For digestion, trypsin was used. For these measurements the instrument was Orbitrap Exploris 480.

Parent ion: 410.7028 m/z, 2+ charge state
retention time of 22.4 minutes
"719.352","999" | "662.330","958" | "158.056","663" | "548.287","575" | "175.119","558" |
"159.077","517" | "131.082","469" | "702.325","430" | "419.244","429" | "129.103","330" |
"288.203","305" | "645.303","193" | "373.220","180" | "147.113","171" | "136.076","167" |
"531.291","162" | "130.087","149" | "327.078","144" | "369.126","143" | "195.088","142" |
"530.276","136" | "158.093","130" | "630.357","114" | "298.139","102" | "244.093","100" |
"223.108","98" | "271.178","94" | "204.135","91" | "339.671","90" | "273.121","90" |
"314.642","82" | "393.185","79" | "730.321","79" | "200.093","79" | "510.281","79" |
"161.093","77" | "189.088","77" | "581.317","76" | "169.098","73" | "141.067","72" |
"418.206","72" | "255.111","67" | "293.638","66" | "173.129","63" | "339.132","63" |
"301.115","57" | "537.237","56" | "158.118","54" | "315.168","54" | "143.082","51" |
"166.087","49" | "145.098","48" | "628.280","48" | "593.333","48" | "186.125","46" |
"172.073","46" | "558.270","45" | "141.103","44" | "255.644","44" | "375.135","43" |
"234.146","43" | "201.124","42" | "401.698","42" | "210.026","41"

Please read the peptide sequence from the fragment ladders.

The 2+ precursor ion, m/z 410.7028, has neutral mass 819.391 Da.

The y ions, taken from the C-terminus, build up from water plus a proton (19.018):
y1 175.119: +156.101 = R
y2 288.203: +113.084 = L/I
y3 419.244: +131.041 = M
y4 548.287: +129.043 = E
y5 662.330: +114.043 = N
y6 719.352: +57.022 = G
Delta (MH+ - last y): 101.05 = T

Reading the b ions from the N-terminus, with a proton (1.007) as the start:
b2 159.077: +158.070 = a gap, perhaps A + S, or G + T
b3 273.121: +114.044 = N

matched_peptide = TGNEMLR; calculated_mass = 819.391 Da. The mass differences alone cannot distinguish L from I.

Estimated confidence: firm, 99%
Fragment ions:
131.082 → a2
141.067 → b2-H2O
158.093 → y1-NH3
159.077 → b2
172.073 → internal GN
175.119 → y1
244.093 → internal NE
255.111 → b3-H2O
271.178 → y2-NH3
273.121 → b3
288.203 → y2
301.115 → internal GNE
375.135 → internal NEM
401.698 → parent-H2O^2+
419.244 → y3
530.276 → y4-H2O
548.287 → y4
628.280 → b6-H2O
645.303 → y5-NH3
662.330 → y5
702.325 → y6-NH3
719.352 → y6